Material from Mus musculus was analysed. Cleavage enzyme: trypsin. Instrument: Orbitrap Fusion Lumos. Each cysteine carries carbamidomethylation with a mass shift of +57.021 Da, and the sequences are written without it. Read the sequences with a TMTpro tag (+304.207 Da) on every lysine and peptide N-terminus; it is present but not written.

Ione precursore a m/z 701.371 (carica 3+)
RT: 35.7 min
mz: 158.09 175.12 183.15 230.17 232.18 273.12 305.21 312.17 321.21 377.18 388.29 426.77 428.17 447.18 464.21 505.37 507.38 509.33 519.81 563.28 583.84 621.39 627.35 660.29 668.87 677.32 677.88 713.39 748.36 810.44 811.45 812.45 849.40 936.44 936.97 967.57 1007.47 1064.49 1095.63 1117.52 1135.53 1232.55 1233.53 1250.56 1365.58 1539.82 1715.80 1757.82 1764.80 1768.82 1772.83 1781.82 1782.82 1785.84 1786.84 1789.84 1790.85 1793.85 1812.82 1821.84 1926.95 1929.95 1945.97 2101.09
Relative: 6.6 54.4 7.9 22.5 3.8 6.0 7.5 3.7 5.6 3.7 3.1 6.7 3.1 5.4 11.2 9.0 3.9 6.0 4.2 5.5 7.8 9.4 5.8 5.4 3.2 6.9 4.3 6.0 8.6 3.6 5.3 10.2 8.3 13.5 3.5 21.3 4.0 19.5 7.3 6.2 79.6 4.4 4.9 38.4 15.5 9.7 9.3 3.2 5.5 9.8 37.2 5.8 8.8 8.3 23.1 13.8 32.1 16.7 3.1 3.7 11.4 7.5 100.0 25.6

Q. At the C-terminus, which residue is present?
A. Arginine, symbol R.

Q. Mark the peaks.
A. [(158.09, "y1-NH3"), (175.12, "y1"), (273.12, "y2-NH3"), (305.21, "tag ion"), (377.18, "y3"), (426.77, "b2++"), (447.18, "y4-NH3"), (464.21, "y4"), (519.81, "b4++"), (563.28, "y5"), (583.84, "b6++"), (627.35, "b7++"), (660.29, "y6-NH3"), (668.87, "b8-H2O++"), (677.32, "y6"), (677.88, "b8++"), (713.39, "b9++"), (748.36, "y7"), (849.40, "y8"), (936.44, "y9"), (967.57, "b3"), (1007.47, "y10"), (1064.49, "y11"), (1095.63, "b5"), (1117.52, "y12-H2O"), (1135.53, "y12"), (1232.55, "y13-H2O"), (1233.53, "y13-NH3"), (1250.56, "y13"), (1365.58, "y14"), (1539.82, "b10")]

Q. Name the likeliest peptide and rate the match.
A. KDDAGASTANVSSDR
Assignment confidence: 0.99
Not ruled out: none in contention

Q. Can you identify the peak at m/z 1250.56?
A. The ion y13 gives the peak at m/z 1250.56; it corresponds to the last 13 residues (DAGASTANVSSDR), charge 1+.

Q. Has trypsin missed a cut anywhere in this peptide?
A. After K1; 1 in total.

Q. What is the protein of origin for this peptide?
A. Coiled-coil domain-containing protein 43 (Ccdc43, Q9CR29), residues 146 to 160.